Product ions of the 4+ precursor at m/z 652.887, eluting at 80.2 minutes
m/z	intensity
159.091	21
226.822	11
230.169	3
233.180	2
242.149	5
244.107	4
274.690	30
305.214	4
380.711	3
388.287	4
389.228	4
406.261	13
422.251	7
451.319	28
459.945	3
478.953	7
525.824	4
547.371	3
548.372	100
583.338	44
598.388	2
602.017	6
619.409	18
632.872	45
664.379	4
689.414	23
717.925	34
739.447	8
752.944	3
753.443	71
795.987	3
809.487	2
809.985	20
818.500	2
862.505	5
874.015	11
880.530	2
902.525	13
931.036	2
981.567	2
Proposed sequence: [TMTpro]-TPDK[TMTpro]DVIGAIQGWAPK[TMTpro]
Reliability: 99%
Formula: C101[13C]21H197N23[15N]6O32
Protein: Protease (Bd1077, Q6MNZ5)
Taxon: Bdellovibrio bacteriovorus
Observed mass: 2607.519 Da
Order not fixed by the main ion series: P2-K4
Annotation: y1 +K[TMTpro] = 451.32 | y2 +P = 548.37 | y2 2+ = 274.69 | y3 +A = 619.41 | y5 +GW = 862.51 | b1 +[TMTpro]-T = 406.26 | b4 2+ +PDK[TMTpro] = 525.82 | b5 2+ +D = 583.34 | b6 2+ +V = 632.87 | b7 2+ +I = 689.41 | b8 2+ +G = 717.93 | b9 2+ +A = 753.44 | b10 2+ +I = 809.99 | b11 2+ +Q = 874.02 | b12 2+ +G = 902.53 | internal IQ = 242.15 | internal GW = 244.11 | imm(W) = 159.09 | whole tag = 305.21

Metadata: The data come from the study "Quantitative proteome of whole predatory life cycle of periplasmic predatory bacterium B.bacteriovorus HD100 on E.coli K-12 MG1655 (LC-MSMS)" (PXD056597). Organism: Bdellovibrio bacteriovorus HD100. Conditions of this sample: strain: HD100 and K-12 MG1655; material: cell pellet; genotype: wild type; medium: Ca/HEPES buffer. Proteolysis: trypsin. The instrument used was Orbitrap Fusion Lumos.